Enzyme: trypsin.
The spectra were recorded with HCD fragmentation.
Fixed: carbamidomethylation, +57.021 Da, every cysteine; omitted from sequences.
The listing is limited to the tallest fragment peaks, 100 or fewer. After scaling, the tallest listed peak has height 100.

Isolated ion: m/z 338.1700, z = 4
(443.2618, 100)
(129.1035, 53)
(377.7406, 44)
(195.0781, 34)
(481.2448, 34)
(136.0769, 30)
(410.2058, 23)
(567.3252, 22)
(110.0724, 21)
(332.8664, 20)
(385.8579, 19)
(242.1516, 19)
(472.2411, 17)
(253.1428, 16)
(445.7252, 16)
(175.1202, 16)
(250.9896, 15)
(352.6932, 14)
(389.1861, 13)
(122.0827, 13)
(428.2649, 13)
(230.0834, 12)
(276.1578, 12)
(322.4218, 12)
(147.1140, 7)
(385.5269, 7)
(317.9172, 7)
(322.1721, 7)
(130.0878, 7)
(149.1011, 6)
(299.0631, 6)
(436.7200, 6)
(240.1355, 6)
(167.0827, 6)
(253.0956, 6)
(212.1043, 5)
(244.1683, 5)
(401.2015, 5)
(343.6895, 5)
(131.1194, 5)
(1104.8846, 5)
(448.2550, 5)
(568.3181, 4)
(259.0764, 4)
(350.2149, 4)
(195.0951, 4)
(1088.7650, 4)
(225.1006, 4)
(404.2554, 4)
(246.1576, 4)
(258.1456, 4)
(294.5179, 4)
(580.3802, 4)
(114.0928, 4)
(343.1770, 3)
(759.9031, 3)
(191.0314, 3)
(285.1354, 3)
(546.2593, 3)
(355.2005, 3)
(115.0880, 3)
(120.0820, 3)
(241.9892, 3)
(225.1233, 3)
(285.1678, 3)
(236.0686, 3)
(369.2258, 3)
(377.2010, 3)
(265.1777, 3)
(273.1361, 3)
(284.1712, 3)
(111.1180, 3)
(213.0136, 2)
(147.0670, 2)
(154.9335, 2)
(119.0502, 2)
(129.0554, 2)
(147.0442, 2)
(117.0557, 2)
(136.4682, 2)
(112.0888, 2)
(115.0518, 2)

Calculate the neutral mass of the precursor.
It comes to 1348.651 Da, via (m/z − 1.00728) × 4.

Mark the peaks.
129.10 y1-H2O
481.24 y8++
136.08 imm(Y)
410.21 y6++
110.07 imm(H)
242.15 b2
472.24 y8-H2O++
445.73 y7++
352.69 y5++
389.19 b3
276.16 y2
147.11 y1
322.17 p-CH4SO++++
130.09 y1-NH3
436.72 y7-H2O++
401.20 y6-H2O++
343.69 y5-H2O++
404.26 y3
258.15 y2-H2O
225.12 b2-NH3

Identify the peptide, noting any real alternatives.
1. LQM[+15.9949]AADHYKEK - firm, 99%

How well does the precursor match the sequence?
m/z calculated: 338.1684. Resulting error: +4.7 ppm.

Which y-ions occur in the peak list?
y1, y2, y3, y5, y6, y7 and y8.